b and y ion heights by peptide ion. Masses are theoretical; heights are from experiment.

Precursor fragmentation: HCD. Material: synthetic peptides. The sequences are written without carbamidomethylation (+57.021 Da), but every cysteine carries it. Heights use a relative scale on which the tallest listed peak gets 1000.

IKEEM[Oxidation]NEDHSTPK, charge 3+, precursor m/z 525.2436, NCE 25
147.113=27 <y1>
242.186=162 <b2>
244.166=98 <y2>
285.156=78 <y5 2+>
324.157=4 <b5 2+>
342.669=64 <y6 2+>
345.213=19 <y3>
371.229=28 <b3>
381.179=7 <b6 2+>
407.190=9 <y7 2+>
432.245=48 <y4>
445.700=22 <b7 2+>
464.212=13 <y8 2+>
500.271=13 <b4>
503.213=15 <b8 2+>
537.730=76 <y9 2+>
569.304=52 <y5>
571.743=32 <b9 2+>
602.251=100 <y10 2+>
615.259=18 <b10 2+>
647.307=8 <b5>
665.783=89 <b11 2+>
666.772=1000 <y11 2+>
684.331=51 <y6>
714.309=16 <b12 2+>
730.820=287 <y12 2+>
761.350=11 <b6>
813.374=13 <y7>
890.392=18 <b7>
927.417=13 <y8>
1005.419=26 <b8>
1074.452=7 <y9>

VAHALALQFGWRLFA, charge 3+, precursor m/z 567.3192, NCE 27
237.123=151 <y2>
379.209=137 <b4>
402.740=215 <b8 2+>
448.742=143 <y7 2+>
492.293=127 <b5>
563.330=806 <b6>
675.875=119 <b12 2+>
676.414=613 <b7>
692.388=433 <y5>
732.417=296 <b13 2+>
749.409=1000 <y6>
804.473=538 <b8>
896.478=869 <y7>
1463.827=138 <b13>

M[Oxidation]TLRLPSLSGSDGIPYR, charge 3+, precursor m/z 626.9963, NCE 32
175.119=140 <y1>
218.121=82 <y3 2+>
249.090=82 <b2>
259.641=22 <b4 2+>
316.183=38 <b5 2+>
338.182=33 <y2>
364.710=23 <b6 2+>
408.226=115 <b7 2+>
435.235=1000 <y3>
464.768=61 <b8 2+>
508.284=36 <b9 2+>
518.276=72 <b4>
548.319=83 <y4>
605.341=691 <y5>
631.360=194 <b5>
681.357=36 <y13 2+>
720.367=278 <y6>
759.407=79 <y14 2+>
807.400=275 <y7>
815.444=379 <b7>
815.949=151 <y15 2+>
864.421=471 <y8>
866.473=73 <y16 2+>
928.528=262 <b8>
951.453=555 <y9>
1015.560=90 <b9>
1072.582=26 <b10>
1331.662=37 <b13>

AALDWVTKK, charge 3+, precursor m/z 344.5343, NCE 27
143.081=423 <b2>
147.113=488 <y1>
275.208=238 <y2>
331.205=197 <y5 2+>
371.193=69 <b4>
376.255=635 <y3>
388.719=253 <y6 2+>
445.261=514 <y7 2+>
475.324=522 <y4>
480.779=376 <y8 2+>
661.403=706 <y5>
757.388=45 <b7>
776.430=1000 <y6>

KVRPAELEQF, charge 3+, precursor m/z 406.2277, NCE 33
166.086=978 <y1>
341.206=322 <b6 2+>
397.748=655 <b7 2+>
462.269=247 <b8 2+>
544.790=112 <y9 2+>
552.362=63 <b5>
681.404=1000 <b6>
794.488=333 <b7>
923.531=229 <b8>

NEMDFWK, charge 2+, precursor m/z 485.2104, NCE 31
147.113=373 <y1>
244.093=340 <b2>
333.192=563 <y2>
363.668=16 <y5 2+>
375.133=45 <b3>
480.261=400 <y3>
490.160=37 <b4>
595.287=877 <y4>
726.328=1000 <y5>
855.371=206 <y6>

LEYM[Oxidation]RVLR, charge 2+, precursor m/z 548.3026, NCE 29
175.119=1000 <y1>
243.134=601 <b2>
272.190=48 <y4 2+>
288.203=101 <y2>
387.271=119 <y3>
404.705=40 <b6 2+>
406.197=34 <b3>
427.239=988 <y6 2+>
461.247=30 <b7 2+>
808.402=124 <b6>
921.486=407 <b7>

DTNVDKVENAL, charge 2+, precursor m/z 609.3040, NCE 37
132.102=1000 <y1>
203.139=559 <y2>
217.082=774 <b2>
317.182=52 <y3>
331.125=792 <b3>
430.193=327 <b4>
545.220=131 <b5>
673.388=114 <y6>
772.384=462 <b7>
788.415=493 <y7>
887.483=136 <y8>
901.426=404 <b8>
1001.526=95 <y9>
1015.469=294 <b9>
1086.506=62 <b10>

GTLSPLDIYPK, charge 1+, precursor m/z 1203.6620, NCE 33
147.113=134 <y1>
244.166=1000 <y2>
272.160=38 <b3>
359.193=287 <b4>
407.229=879 <y3>
456.245=32 <b5>
520.313=536 <y4>
569.329=129 <b6>
635.340=355 <y5>
684.356=526 <b7>
748.424=29 <y6>
797.440=451 <b8>
845.477=705 <y7>
932.509=301 <y8>
960.504=319 <b9>
1045.593=63 <y9>